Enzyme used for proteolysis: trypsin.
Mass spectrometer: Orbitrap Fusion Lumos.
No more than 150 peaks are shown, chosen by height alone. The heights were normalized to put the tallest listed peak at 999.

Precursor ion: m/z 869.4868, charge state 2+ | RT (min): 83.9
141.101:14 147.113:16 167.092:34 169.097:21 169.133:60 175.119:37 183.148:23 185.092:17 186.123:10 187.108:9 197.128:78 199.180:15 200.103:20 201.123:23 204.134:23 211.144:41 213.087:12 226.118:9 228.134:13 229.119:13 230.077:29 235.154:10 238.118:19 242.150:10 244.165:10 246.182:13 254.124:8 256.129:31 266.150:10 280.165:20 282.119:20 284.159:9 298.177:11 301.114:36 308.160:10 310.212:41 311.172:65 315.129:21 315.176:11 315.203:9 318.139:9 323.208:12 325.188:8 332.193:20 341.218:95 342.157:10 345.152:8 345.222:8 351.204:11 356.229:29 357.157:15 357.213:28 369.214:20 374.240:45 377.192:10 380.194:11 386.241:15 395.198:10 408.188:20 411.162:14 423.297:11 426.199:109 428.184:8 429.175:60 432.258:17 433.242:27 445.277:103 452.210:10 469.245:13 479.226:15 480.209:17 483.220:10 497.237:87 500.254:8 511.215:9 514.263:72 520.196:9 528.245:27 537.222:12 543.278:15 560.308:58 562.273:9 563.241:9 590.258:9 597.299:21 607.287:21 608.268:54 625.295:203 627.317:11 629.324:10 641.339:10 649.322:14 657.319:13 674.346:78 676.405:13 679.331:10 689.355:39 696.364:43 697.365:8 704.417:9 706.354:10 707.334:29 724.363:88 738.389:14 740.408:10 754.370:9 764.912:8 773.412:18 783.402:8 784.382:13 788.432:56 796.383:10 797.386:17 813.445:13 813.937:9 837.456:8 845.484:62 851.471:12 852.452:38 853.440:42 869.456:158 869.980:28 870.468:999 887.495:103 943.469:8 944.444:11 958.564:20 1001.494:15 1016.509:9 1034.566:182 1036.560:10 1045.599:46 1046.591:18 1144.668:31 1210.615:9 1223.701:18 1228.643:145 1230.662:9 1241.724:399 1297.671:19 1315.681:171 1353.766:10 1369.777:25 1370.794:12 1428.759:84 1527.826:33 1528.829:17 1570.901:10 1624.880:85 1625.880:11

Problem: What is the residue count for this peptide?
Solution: Its length is 15 residues.

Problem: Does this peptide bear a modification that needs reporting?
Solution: Yes. Modification entry: carbamidomethylation on H6.

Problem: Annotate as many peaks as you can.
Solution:
- y1, 175.119
- a2, 183.148
- b2, 211.144
- b3, 310.212
- y3, 345.222
- b4, 423.297
- y4, 432.258
- y6, 689.355
- internal PVLSH[+57.0215]F, 738.389
- y7, 788.432
- b7, 851.471
- y8, 887.495
- y9, 1034.566
- y10, 1228.643
- y11-H2O, 1297.671
- y11, 1315.681
- y12, 1428.759
- y13, 1527.826
- y13 iso1, 1528.829
- y14, 1624.880
- y14 iso1, 1625.880

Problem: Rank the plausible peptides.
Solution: IPVLSH[+57.0215]FVVEQSLGR, 90%

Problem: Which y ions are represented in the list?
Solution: y1, y3, y4, y6, y7, y8, y9, y10, y11, y12, y13 and y14.

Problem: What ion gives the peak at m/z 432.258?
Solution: The peak at m/z 432.258 is y4: the last 4 residues (SLGR), charge 1+.

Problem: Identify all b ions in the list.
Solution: b2, b3, b4 and b7.